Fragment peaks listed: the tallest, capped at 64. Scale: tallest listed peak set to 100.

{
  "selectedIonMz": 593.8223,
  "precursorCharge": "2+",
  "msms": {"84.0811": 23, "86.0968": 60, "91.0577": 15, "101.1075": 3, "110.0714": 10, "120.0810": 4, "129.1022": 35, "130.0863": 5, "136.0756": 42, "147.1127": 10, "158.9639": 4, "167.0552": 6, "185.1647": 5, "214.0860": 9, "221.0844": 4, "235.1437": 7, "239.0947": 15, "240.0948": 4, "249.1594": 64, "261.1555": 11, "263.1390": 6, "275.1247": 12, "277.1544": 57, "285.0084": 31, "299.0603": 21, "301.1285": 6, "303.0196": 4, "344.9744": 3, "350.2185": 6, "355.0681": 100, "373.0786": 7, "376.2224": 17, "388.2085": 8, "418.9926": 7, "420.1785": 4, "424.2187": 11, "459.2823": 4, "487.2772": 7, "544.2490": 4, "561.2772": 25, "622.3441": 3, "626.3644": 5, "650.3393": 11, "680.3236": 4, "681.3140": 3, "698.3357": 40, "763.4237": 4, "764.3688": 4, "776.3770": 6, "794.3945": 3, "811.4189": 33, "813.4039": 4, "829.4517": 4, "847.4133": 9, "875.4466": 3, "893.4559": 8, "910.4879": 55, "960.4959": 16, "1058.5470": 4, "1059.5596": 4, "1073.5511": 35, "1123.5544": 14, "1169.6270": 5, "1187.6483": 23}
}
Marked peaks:
- y1 +K, 147.1127
- y2 +N, 261.1555
- y3 +Y, 424.2187
- y4 +H, 561.2772
- y5 +H, 698.3357
- y6 +I, 811.4189
- y7 +V, 910.4879
- y8 +Y, 1073.5511
- b2 +IY, 277.1544
- b3 +V, 376.2224
- b5 +IH, 626.3644
- b6 +H, 763.4237
- y1-H2O, 129.1022
- y1-NH3, 130.0863
- y4-NH3, 544.2490
- y5-NH3, 681.3140
- y6-NH3, 794.3945
- y7-NH3, 893.4559
- a2, 249.1594
- int(YV-CO), 235.1437
- int(YV), 263.1390
- int(HH), 275.1247
- int(HY), 301.1285
- int(VIH), 350.2185
- int(IHH), 388.2085
- int(VIHH), 487.2772
- immonium K-NH3, 84.0811
- immonium L/I, 86.0968
- immonium K, 101.1075
- immonium H, 110.0714
- immonium Y, 136.0756
Assignment: IYVIHHYNK (confident)
Mods: none
Molecular formula: C57H83N15O13
Monoisotopic mass: 1185.6295 Da
Precursor mass error: +0.5 ppm
Intensity explained: 63%
Bond coverage: 8 of 8
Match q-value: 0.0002
Taxon: Nitrososphaera viennensis
Precursor neutral mass: 1185.630 Da
Residues the ladder does not order: none

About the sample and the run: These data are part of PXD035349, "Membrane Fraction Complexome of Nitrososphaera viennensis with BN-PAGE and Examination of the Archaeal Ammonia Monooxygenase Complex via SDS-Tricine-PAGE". Sample source (organism): Nitrososphaera viennensis EN76. Conditions of this sample: strain: EN76; material: membrane fraction; medium: freshwater medium with ammonium chloride and pyruvate; setting: continuous bioreactor culture; extract: n-dodecyl-beta-D-maltoside solubilised membrane proteins, gel bands. Digest: trypsin. The mass spectrometer was Q Exactive HF. Charge deconvolution was applied to those fragments whose charge was readable.